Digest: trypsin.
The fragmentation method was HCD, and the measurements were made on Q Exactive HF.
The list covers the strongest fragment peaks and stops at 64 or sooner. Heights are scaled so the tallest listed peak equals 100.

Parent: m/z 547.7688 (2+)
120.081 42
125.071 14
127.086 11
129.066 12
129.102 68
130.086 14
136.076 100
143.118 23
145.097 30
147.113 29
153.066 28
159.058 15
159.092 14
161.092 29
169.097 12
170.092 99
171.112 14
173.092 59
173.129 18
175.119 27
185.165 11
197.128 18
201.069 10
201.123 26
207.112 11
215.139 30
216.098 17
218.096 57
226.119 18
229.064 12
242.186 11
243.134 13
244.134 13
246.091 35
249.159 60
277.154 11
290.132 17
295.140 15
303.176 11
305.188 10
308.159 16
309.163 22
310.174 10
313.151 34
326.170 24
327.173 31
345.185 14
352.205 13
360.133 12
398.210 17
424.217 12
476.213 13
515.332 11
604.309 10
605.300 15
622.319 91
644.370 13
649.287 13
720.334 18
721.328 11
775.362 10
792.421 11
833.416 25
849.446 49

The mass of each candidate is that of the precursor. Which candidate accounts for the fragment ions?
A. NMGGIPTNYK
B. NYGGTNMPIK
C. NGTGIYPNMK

The answer is A. Matched b and y ion counts: 8 for A, 1 for B and 1 for C.

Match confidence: 99%
Interpreted peaks: 136.076 = immonium Y, 622.319 = y5, 129.102 = y1-H2O, 218.096 = a2, 849.446 = y8, 246.091 = b2, 313.151 = internal-PTN, 147.113 = y1, 605.300 = y5-NH3, 295.140 = internal-PTN-H2O, 130.086 = y1-NH3, 476.213 = internal-PTNY, 229.064 = b2-NH3, 360.133 = b4, 424.217 = y3, 792.421 = y7, 604.309 = y5-H2O, 310.174 = y2